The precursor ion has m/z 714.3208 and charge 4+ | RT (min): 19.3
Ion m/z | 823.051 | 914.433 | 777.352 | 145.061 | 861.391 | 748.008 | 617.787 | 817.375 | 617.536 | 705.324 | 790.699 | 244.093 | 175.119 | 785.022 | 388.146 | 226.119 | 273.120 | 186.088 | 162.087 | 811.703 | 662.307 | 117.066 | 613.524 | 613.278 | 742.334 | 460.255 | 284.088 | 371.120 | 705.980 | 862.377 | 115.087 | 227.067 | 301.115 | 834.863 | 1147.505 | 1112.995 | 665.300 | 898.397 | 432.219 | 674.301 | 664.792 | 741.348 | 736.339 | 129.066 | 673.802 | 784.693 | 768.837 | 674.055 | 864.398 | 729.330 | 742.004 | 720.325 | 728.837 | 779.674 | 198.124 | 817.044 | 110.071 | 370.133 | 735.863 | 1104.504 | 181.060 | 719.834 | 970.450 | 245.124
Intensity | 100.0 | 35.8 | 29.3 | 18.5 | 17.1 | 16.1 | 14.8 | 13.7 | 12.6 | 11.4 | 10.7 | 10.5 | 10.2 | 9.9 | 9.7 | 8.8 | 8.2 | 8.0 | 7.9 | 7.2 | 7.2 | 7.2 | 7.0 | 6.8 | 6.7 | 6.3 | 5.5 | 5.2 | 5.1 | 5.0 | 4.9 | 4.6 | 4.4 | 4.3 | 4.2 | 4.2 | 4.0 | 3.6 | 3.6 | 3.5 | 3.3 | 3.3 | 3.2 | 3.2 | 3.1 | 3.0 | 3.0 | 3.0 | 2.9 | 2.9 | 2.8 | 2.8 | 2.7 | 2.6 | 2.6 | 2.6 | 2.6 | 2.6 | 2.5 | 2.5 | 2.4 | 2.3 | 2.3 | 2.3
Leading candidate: SGQDPQQEQEQERERDPQQEQER (confidence 0.99)
Chemical formula: C111H176N40O49
Explained intensity: 62%
Bond coverage: 14 of 22
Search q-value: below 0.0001
Source protein: Tether containing UBX domain for GLUT4 (ASPSCR1, Q9BZE9)
Organism: Homo sapiens
Precursor neutral mass: 2853.254 Da
Order taken from the database: S1-G2, Q9-E10, Q11-E12, R13-D16, Q21-E22
Interpreted peaks:
a2: 117.066
b2: 145.061
y1: 175.119
internal GQ: 186.088
internal PQ-28: 198.124
internal PQ: 226.119
internal QD: 244.093
a3: 245.124
b3: 273.120
internal GQD: 301.115
b4-18: 370.133
b4-17: 371.120
b4: 388.146
y3: 432.219
y15(3+): 662.307
y16(3+): 705.324
y11(2+): 735.863
y17(3+): 748.008
y18(3+): 790.699
y6: 817.375
y19(3+): 823.051
y20(3+): 861.391
y13(2+): 864.398
y7: 914.433
y17-17(2+): 1112.995
b19(2+): 1147.505

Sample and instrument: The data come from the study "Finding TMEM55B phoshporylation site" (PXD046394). Taxon: Homo sapiens. Sample conditions: strain: U2OS; material: cells; genotype: TMEM55B wild type-GFP expression (adenovirus); treatment: sodium arsenite; dose: 300 µM; time: 2 h; extract: GFP pull-down, gel band, chymotrypsin digest. Instrument = Orbitrap Fusion Lumos; fragmentation = HCD.